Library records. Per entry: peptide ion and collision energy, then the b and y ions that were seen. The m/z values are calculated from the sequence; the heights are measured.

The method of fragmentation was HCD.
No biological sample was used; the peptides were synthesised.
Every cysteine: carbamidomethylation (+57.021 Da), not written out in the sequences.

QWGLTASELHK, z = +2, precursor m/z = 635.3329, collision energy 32
785.42:100 "y7"
955.52:92 "y9"
684.37:62 "y6"
284.17:48 "y2"
613.33:39 "y5"
147.11:18 "y1"
397.26:17 "y3"
898.50:15 "y8"
315.15:15 "b2"
372.17:14 "b3"
562.28:14 "b10²⁺"
478.26:8 "y9²⁺"
526.30:8 "y4"
1141.60:7 "y10"
393.21:3 "y7²⁺"
571.30:3 "y10²⁺"
485.25:3 "b4"
657.34:3 "b6"
1123.55:3 "b10"
449.75:2 "y8²⁺"

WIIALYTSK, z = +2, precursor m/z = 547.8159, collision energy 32
795.46:100 "y7"
682.38:35 "y6"
300.17:30 "b2"
908.55:20 "y8"
335.19:18 "y3"
611.34:16 "y5"
498.26:15 "y4"
234.14:8 "y2"
147.11:7 "y1"
413.25:3 "b3"

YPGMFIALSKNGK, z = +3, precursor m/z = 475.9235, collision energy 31
147.11:100 "y1"
717.43:68 "y7"
533.30:66 "y5"
631.85:52 "y12²⁺"
583.32:50 "y11²⁺"
646.39:41 "y6"
318.18:23 "y3"
830.51:21 "y8"
596.25:16 "b5"
446.27:14 "y4"
489.29:11 "y9²⁺"
323.70:10 "y6²⁺"
977.58:10 "y9"
267.16:8 "y5²⁺"
261.12:7 "b2"
554.81:7 "y10²⁺"
780.37:7 "b7"
359.22:6 "y7²⁺"
204.13:5 "y2"

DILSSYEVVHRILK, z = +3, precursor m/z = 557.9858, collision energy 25
722.42:100 "y12²⁺"
665.88:46 "y11²⁺"
229.12:19 "b2"
622.36:8 "y10²⁺"
342.20:3 "b3"
578.85:2 "y9²⁺"
666.44:1 "y5"
765.51:1 "y6"
529.38:1 "y4"
260.20:1 "y2"
429.23:1 "b4"
147.11:1 "y1"
864.58:1 "y7"
497.31:1 "y8²⁺"
993.62:1 "y8"
373.28:1 "y3"
679.33:1 "b6"
432.79:1 "y7²⁺"
778.96:1 "y13²⁺"
383.26:1 "y6²⁺"
333.72:1 "y5²⁺"
706.88:1 "b12²⁺"
1243.72:1 "y10"
763.42:1 "b13²⁺"

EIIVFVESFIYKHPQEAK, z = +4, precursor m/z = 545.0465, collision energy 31
738.88:100 "y12²⁺"
788.41:64 "y13²⁺"
674.36:47 "y11²⁺"
861.95:45 "y14²⁺"
572.30:41 "y5"
709.36:24 "y6"
243.13:21 "b2"
574.97:18 "y14³⁺"
1000.52:17 "y8"
630.84:16 "y10²⁺"
218.15:14 "y2"
557.31:11 "y9²⁺"
837.46:11 "y7"
500.76:10 "y8²⁺"
286.66:9 "y5²⁺"
525.94:9 "y13³⁺"
147.11:8 "y1"
356.22:6 "b3"
607.99:6 "y15³⁺"
1113.61:6 "y9"
911.48:5 "y15²⁺"
475.25:5 "y4"
455.29:5 "b4"
602.35:3 "b5"
347.19:3 "y3"
449.91:3 "y11³⁺"
1347.71:3 "y11"
419.23:3 "y7²⁺"
371.87:1 "y9³⁺"
683.38:1 "y17³⁺"
420.90:1 "y10³⁺"
355.19:1 "y6²⁺"

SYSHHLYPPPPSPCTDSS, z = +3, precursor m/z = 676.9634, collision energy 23
888.40:100 "b7"
682.33:60 "b12²⁺"
493.23:51 "b8²⁺"
541.76:42 "b9²⁺"
918.90:38 "b16²⁺"
193.08:32 "y2"
590.28:29 "b10²⁺"
666.24:27 "y6"
444.70:26 "b7²⁺"
810.87:20 "b14²⁺"
962.42:15 "b17²⁺"
947.38:13 "y9"
725.34:11 "b6"
850.32:10 "y8"
861.39:10 "b15²⁺"
985.45:8 "b8"
638.81:6 "b11²⁺"
409.16:6 "y4"
106.05:6 "y1"
1141.48:6 "y11"
1044.43:6 "y10"
308.11:6 "y3"
1363.64:4 "b12"
1082.51:4 "b9"
612.25:3 "b5"
753.27:3 "y7"
363.17:2 "b6²⁺"
730.85:2 "b13²⁺"
569.19:1 "y5"
1179.56:1 "b10"
251.10:1 "b2"
889.89:1 "y16²⁺"

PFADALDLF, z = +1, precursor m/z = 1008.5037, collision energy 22
730.34:100 "b7"
843.42:95 "b8"
615.31:38 "b6"
502.23:24 "b5"
431.19:22 "b4"
316.17:6 "b3"
764.38:5 "y7"
245.13:2 "b2"
693.35:2 "y6"

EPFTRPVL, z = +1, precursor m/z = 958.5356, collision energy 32
829.49:100 "y7"
631.32:21 "b5"
827.44:10 "b7"
328.22:9 "y3"
732.44:4 "y6"
484.32:3 "y4"
585.37:2 "y5"
475.22:1 "b4"

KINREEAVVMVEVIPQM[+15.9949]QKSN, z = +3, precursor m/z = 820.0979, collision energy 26
848.39:100 "y7"
699.87:98 "b12²⁺"
749.41:45 "b13²⁺"
424.70:32 "y7²⁺"
635.35:31 "b11²⁺"
585.82:30 "b10²⁺"
520.30:24 "b9²⁺"
961.48:20 "y8"
805.95:16 "b14²⁺"
1039.59:14 "b9"
940.52:13 "b8"
133.06:13 "y1"
470.76:11 "b8²⁺"
481.24:10 "y8²⁺"
1060.55:9 "y9"
1189.59:7 "y10"
1170.63:7 "b10"
623.28:7 "y5"
348.19:4 "y3"
220.09:4 "y2"
841.45:3 "b7"
641.37:3 "b5"
476.25:2 "y4"

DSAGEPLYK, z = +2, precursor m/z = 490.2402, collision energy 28
706.38:100 "y6"
777.41:84 "y7"
520.31:56 "y4"
203.07:39 "b2"
310.18:15 "y2"
649.36:9 "y5"
147.11:8 "y1"
389.21:6 "y7²⁺"
331.12:5 "b4"
274.10:4 "b3"
432.73:3 "y8²⁺"
460.17:3 "b5"
864.45:2 "y8"
423.26:2 "y3"
833.37:1 "b8"
670.30:1 "b7"
353.69:1 "y6²⁺"

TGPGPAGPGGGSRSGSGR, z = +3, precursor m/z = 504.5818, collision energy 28
600.30:100 "y14²⁺"
628.81:79 "y15²⁺"
516.25:42 "y12²⁺"
487.74:23 "y11²⁺"
677.33:20 "y16²⁺"
551.77:17 "y13²⁺"
313.15:9 "b4"
159.08:4 "b2"
463.23:3 "y5"
705.85:3 "y17²⁺"
256.13:2 "b3"
481.24:1 "b6"
669.31:1 "b17²⁺"
439.22:1 "y10²⁺"
410.70:1 "y9²⁺"
410.20:1 "b5"
382.19:1 "y8²⁺"
175.12:1 "y1"
376.19:1 "y4"
538.26:1 "b7"
353.68:1 "y7²⁺"

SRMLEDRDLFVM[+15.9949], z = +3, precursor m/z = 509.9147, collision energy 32
632.31:100 "b10²⁺"
166.05:63 "y1"
502.23:41 "b8²⁺"
558.78:35 "b9²⁺"
681.85:26 "b11²⁺"
265.12:10 "y2"
617.31:8 "b5"
732.33:5 "b6"
444.72:3 "b7²⁺"
244.14:2 "b2"
488.26:2 "b4"
375.18:1 "b3"

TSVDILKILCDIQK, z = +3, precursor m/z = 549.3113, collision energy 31
679.89:100 "y11²⁺"
729.42:92 "y12²⁺"
189.09:59 "b2"
776.40:50 "y6"
889.48:49 "y7"
772.94:48 "y13²⁺"
663.31:32 "y5"
565.83:27 "y9²⁺"
622.38:27 "y10²⁺"
509.29:25 "y8²⁺"
1017.58:25 "y8"
147.11:16 "y1"
275.17:14 "y2"
388.26:14 "y3"
1130.66:10 "y9"
503.28:9 "y4"
403.18:8 "b4"
516.27:4 "b5"
870.53:3 "b8"
757.45:2 "b7"
629.35:2 "b6"
288.16:2 "b3"
388.70:1 "y6²⁺"
332.16:1 "y5²⁺"

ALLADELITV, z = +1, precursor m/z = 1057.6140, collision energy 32
613.32:100 "b6"
298.21:60 "b3"
185.13:35 "b2"
726.40:31 "b7"
369.25:21 "b4"
484.28:21 "b5"
219.13:6 "y2"
839.49:2 "b8"
332.22:1 "y3"
940.53:1 "b9"
445.30:1 "y4"